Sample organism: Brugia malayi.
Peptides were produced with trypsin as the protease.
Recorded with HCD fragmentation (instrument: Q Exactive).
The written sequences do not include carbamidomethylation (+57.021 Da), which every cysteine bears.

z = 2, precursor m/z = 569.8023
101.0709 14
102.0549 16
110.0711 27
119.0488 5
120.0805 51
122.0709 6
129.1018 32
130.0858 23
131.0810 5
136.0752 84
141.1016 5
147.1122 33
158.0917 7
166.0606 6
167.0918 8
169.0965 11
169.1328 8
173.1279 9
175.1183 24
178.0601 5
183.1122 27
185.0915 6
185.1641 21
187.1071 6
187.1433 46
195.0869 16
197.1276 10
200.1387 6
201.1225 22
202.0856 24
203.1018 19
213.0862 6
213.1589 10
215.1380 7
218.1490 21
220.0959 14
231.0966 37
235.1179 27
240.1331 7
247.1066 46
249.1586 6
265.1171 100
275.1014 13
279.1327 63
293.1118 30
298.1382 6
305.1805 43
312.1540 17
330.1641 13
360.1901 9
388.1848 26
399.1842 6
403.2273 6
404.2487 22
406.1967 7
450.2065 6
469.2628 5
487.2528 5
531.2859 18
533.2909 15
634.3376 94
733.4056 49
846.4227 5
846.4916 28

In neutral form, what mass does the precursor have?
1137.590 Da, from (m/z − 1.00728) × 2.

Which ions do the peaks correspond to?
102.0549 = a1; 129.1018 = y1-H2O; 130.0858 = y1-NH3; 136.0752 = Imm-Y; 147.1122 = y1; 169.0965 = int VS-H2O; 185.1641 = int LV-CO; 187.1071 = int VS; 200.1387 = y2-H2O; 201.1225 = y2-NH3; 203.1018 = int TE-CO; 213.0862 = int TE-H2O; 213.1589 = int LV; 218.1490 = y2; 231.0966 = int TE; 265.1171 = a2; 275.1014 = b2-H2O; 293.1118 = b2; 305.1805 = y3; 312.1540 = int VTE-H2O; 330.1641 = int VTE; 388.1848 = b3-H2O; 404.2487 = y4; 406.1967 = b3; 487.2528 = b4-H2O; 533.2909 = y5; 634.3376 = y6; 733.4056 = y7; 846.4916 = y8

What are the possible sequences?
  EYLVTEVSAK	0.99

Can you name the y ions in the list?
y1, y2, y3, y4, y5, y6, y7 and y8.

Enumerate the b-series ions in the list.
b2 and b3.

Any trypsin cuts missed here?
It has none.